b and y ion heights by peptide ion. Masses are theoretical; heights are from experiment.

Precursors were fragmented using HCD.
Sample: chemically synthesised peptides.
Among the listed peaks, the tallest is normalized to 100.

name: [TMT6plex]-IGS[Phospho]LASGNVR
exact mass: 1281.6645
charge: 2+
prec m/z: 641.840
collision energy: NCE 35
| ProductMz | Relative | ion |
| ---: | ---: | ---: |
| 175.119 | 100 | y1 |
| 274.187 | 13 | y2 |
| 343.254 | 57 | b1 |
| 388.230 | 4 | y3 |
| 400.276 | 27 | b2 |
| 445.252 | 19 | y4 |
| 532.284 | 24 | y5 |
| 603.321 | 28 | y6 |
| 716.405 | 44 | y7 |
| 751.395 | 8 | b5 |

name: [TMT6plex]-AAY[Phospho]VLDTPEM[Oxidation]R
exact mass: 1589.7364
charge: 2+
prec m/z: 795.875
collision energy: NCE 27
| ProductMz | Relative | ion |
| ---: | ---: | ---: |
| 175.119 | 17 | y1 |
| 301.207 | 26 | b1 |
| 322.154 | 22 | y2 |
| 372.244 | 10 | b2 |
| 451.197 | 1 | y3 |
| 548.250 | 17 | y4 |
| 615.274 | 8 | b3 |
| 649.297 | 99 | y5 |
| 714.343 | 10 | b4 |
| 827.427 | 10 | b5 |
| 877.408 | 3 | y7 |
| 942.453 | 100 | b6 |
| 1043.501 | 12 | b7 |
| 1269.597 | 8 | b9 |
| 1290.544 | 5 | y10 |

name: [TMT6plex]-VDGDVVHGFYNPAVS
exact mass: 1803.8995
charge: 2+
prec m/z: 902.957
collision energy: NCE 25
| ProductMz | Relative | ion |
| ---: | ---: | ---: |
| 205.118 | 1 | y2 |
| 329.239 | 2 | b1 |
| 373.208 | 20 | y4 |
| 444.266 | 6 | b2 |
| 476.258 | 2 | b7++ |
| 487.251 | 5 | y5 |
| 504.769 | 4 | b8++ |
| 578.303 | 8 | b9++ |
| 616.314 | 4 | b4 |
| 650.314 | 2 | y6 |
| 659.835 | 14 | b10++ |
| 715.382 | 3 | b5 |
| 716.857 | 83 | b11++ |
| 765.383 | 14 | b12++ |
| 800.901 | 74 | b13++ |
| 814.451 | 10 | b6 |
| 850.436 | 100 | b14++ |
| 854.404 | 2 | y8 |
| 951.510 | 9 | b7 |
| 991.463 | 3 | y9 |
| 1008.531 | 2 | b8 |
| 1155.600 | 3 | b9 |
| 1318.663 | 4 | b10 |
| 1361.648 | 1 | y13 |
| 1432.706 | 5 | b11 |

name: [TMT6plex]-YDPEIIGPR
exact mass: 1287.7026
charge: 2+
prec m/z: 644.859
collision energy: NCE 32
| ProductMz | Relative | ion |
| ---: | ---: | ---: |
| 175.119 | 7 | y1 |
| 272.172 | 2 | y2 |
| 329.193 | 4 | y3 |
| 393.234 | 9 | b1 |
| 442.277 | 2 | y4 |
| 508.260 | 100 | b2 |
| 555.361 | 14 | y5 |
| 734.356 | 13 | b4 |
| 781.457 | 76 | y7 |
| 847.440 | 9 | b5 |
| 896.484 | 4 | y8 |
| 960.524 | 6 | b6 |
| 1017.545 | 3 | b7 |

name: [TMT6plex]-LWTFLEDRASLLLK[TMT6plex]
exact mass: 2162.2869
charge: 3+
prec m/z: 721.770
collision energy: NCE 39
| ProductMz | Relative | ion |
| ---: | ---: | ---: |
| 343.254 | 82 | b1 |
| 376.276 | 89 | y1 |
| 489.360 | 66 | y2 |
| 515.353 | 100 | y7++ |
| 529.334 | 39 | b2 |
| 572.866 | 95 | y8++ |
| 602.444 | 41 | y3 |
| 630.381 | 29 | b3 |
| 637.388 | 5 | y9++ |
| 645.856 | 20 | b8++ |
| 693.930 | 9 | y10++ |
| 715.528 | 18 | y4 |
| 724.890 | 5 | b10++ |
| 777.450 | 30 | b4 |
| 781.432 | 7 | b11++ |
| 802.560 | 20 | y5 |
| 817.988 | 46 | y12++ |
| 837.974 | 14 | b12++ |
| 873.597 | 25 | y6 |
| 890.534 | 18 | b5 |
| 894.516 | 16 | b13++ |
| 911.027 | 61 | y13++ |
| 1019.576 | 30 | b6 |
| 1134.603 | 21 | b7 |

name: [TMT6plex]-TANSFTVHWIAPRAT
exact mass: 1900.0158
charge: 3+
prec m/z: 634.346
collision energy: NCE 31
| ProductMz | Relative | ion |
| ---: | ---: | ---: |
| 120.066 | 5 | y1 |
| 444.257 | 17 | y4 |
| 476.262 | 52 | y8++ |
| 515.294 | 46 | y5 |
| 516.298 | 19 | b3 |
| 525.796 | 3 | y9++ |
| 544.290 | 64 | b8++ |
| 576.320 | 4 | y10++ |
| 603.330 | 20 | b4 |
| 628.378 | 98 | y6 |
| 637.330 | 35 | b9++ |
| 693.872 | 11 | b10++ |
| 729.391 | 9 | b11++ |
| 750.398 | 18 | b5 |
| 814.457 | 100 | y7 |
| 851.446 | 37 | b6 |
| 950.514 | 59 | b7 |
| 951.516 | 55 | y8 |
| 1050.584 | 4 | y9 |
| 1087.573 | 5 | b8 |

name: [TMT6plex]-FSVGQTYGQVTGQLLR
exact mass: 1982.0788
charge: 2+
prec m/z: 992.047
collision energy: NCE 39
| ProductMz | Relative | ion |
| ---: | ---: | ---: |
| 175.119 | 68 | y1 |
| 288.203 | 17 | y2 |
| 377.239 | 69 | b1 |
| 401.287 | 7 | y3 |
| 464.271 | 100 | b2 |
| 563.339 | 42 | b3 |
| 586.367 | 15 | y5 |
| 620.361 | 27 | b4 |
| 687.415 | 17 | y6 |
| 748.419 | 41 | b5 |
| 786.483 | 17 | y7 |
| 849.467 | 34 | b6 |
| 914.542 | 5 | y8 |
| 971.563 | 34 | y9 |
| 1012.530 | 17 | b7 |
| 1069.552 | 17 | b8 |
| 1134.627 | 27 | y10 |
| 1197.610 | 25 | b9 |
| 1235.674 | 20 | y11 |
| 1296.679 | 5 | b10 |
| 1420.754 | 47 | y13 |
| 1519.823 | 20 | y14 |
| 1606.855 | 25 | y15 |

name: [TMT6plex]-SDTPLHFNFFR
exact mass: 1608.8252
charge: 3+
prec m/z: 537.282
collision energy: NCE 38
| ProductMz | Relative | ion |
| ---: | ---: | ---: |
| 175.119 | 22 | y1 |
| 317.202 | 5 | b1 |
| 322.187 | 5 | y2 |
| 432.229 | 54 | b2 |
| 434.217 | 29 | y6++ |
| 440.740 | 15 | b6++ |
| 469.256 | 9 | y3 |
| 514.274 | 4 | b7++ |
| 533.277 | 100 | b3 |
| 539.285 | 3 | y8++ |
| 571.296 | 6 | b8++ |
| 583.299 | 36 | y4 |
| 630.330 | 7 | b4 |
| 730.367 | 76 | y5 |
| 743.414 | 70 | b5 |
| 867.426 | 29 | y6 |
| 980.510 | 6 | y7 |
| 1077.563 | 3 | y8 |

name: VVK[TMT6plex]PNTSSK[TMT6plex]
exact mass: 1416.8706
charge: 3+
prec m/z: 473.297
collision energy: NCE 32
| ProductMz | Relative | ion |
| ---: | ---: | ---: |
| 199.144 | 15 | b2 |
| 278.705 | 8 | b3++ |
| 376.276 | 30 | y1 |
| 431.745 | 45 | y6++ |
| 463.308 | 58 | y2 |
| 550.340 | 56 | y3 |
| 556.402 | 100 | b3 |
| 610.374 | 45 | y7++ |
| 651.387 | 50 | y4 |
| 659.908 | 5 | y8++ |
| 765.430 | 21 | y5 |
| 862.483 | 17 | y6 |

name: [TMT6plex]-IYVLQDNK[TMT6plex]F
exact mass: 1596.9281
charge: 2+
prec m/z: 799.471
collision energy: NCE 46
| ProductMz | Relative | ion |
| ---: | ---: | ---: |
| 343.254 | 100 | b1 |
| 506.318 | 95 | b2 |
| 523.344 | 10 | y2 |
| 605.386 | 34 | b3 |
| 637.387 | 16 | y3 |
| 718.470 | 8 | b4 |
| 752.414 | 6 | y4 |
| 846.529 | 3 | b5 |
| 880.473 | 3 | y5 |
| 961.556 | 4 | b6 |
| 993.557 | 3 | y6 |
| 1075.599 | 2 | b7 |
| 1092.625 | 1 | y7 |

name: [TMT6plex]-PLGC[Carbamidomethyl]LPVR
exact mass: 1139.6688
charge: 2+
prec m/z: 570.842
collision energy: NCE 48
| ProductMz | Relative | ion |
| ---: | ---: | ---: |
| 175.119 | 100 | y1 |
| 274.187 | 4 | y2 |
| 327.223 | 4 | b1 |
| 371.240 | 35 | y3 |
| 440.307 | 30 | b2 |
| 484.324 | 11 | y4 |
| 497.328 | 53 | b3 |
| 657.359 | 75 | b4 |
| 701.376 | 12 | y6 |
| 770.443 | 15 | b5 |
| 814.460 | 9 | y7 |

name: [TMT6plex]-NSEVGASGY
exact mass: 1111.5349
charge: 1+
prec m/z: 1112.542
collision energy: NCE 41
| ProductMz | Relative | ion |
| ---: | ---: | ---: |
| 182.081 | 3 | y1 |
| 239.103 | 3 | y2 |
| 344.213 | 45 | b1 |
| 431.245 | 46 | b2 |
| 560.288 | 100 | b3 |
| 659.356 | 20 | b4 |
| 716.378 | 33 | b5 |
| 787.415 | 6 | b6 |
| 874.447 | 2 | b7 |
| 931.468 | 1 | b8 |